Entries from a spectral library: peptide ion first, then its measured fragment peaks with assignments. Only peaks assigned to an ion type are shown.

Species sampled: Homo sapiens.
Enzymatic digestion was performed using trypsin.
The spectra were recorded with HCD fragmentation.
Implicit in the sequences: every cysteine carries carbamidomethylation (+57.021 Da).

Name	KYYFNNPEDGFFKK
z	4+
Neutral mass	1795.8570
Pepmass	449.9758
# mz  norm. int.  Ion
120.082  1000  F immonium
129.104  452  y1-H2O
130.088  125  y1-NH3
136.077  217  Y immonium
147.114  141  y1
199.110  118  PE-CO internal
227.105  96  PE internal
262.122  42  FN internal
274.158  41  b2-H2O
275.141  57  b2-NH3
275.210  76  y2
276.174  140  FK internal
292.169  41  b2
299.142  73  YY-CO internal
313.690  56  y5++
320.128  61  DGF internal
323.171  55  y8+++
327.137  39  YY internal
342.132  76  PED internal
422.280  157  y3
426.719  86  y7-H2O++
437.222  100  b3-H2O
438.209  80  b3-NH3
455.233  176  b3
484.254  177  y8++
584.293  33  b4-H2O
602.305  145  b4
626.374  81  y5
699.320  108  b5-NH3
716.349  57  b5
741.406  101  y6
870.446  56  y7
967.502  45  y8
//
Probability correct: 99%

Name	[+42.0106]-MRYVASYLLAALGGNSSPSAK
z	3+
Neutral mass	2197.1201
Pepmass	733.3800
# mz  norm. int.  Ion
129.103  55  y1-H2O
136.076  460  Y immonium
147.113  77  y1
185.129  179  LA internal
201.123  54  y2-NH3
366.677  67  b6-H2O++
402.235  544  y4
448.210  243  b7-H2O++
457.216  190  b7++
489.266  170  y5
513.759  652  b8++
570.301  521  b9++
576.300  85  y6
605.815  257  b10++
747.366  194  y8
750.359  86  b6
804.383  1000  y9
913.424  685  b7
917.473  325  y10
988.497  208  y11
1026.506  729  b8
1059.536  79  y12
1172.637  75  y13
1281.667  101  b11
//
Probability correct: 99%